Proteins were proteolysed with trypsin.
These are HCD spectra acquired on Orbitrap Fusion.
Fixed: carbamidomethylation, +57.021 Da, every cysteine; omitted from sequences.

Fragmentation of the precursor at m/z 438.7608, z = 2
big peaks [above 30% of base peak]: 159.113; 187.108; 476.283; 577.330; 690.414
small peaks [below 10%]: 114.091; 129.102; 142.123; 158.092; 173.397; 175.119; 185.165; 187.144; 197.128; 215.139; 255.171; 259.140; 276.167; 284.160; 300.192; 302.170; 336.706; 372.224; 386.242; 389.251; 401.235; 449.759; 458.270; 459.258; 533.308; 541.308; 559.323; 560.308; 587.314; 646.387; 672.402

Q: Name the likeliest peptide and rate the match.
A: SVLTSLTR 99%

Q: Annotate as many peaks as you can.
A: 175.119 (y1); 276.167 (y2); 389.251 (y3); 476.283 (y4); 577.330 (y5); 690.414 (y6); 187.108 (b2); 300.192 (b3); 401.235 (b4); 158.092 (y1-NH3); 259.140 (y2-NH3); 372.224 (y3-NH3); 458.270 (y4-H2O); 459.258 (y4-NH3); 559.323 (y5-H2O); 560.308 (y5-NH3); 672.402 (y6-H2O); 336.706 (y6-H2O^2); 386.242 (y7-H2O^2); 159.113 (a2); 187.144 (LT-CO internal); 197.128 (LT-H2O internal); 215.139 (LT internal); 284.160 (LTS-H2O internal); 302.170 (LTS internal)

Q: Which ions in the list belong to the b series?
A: b2, b3 and b4.

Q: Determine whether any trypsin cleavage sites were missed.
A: There are none.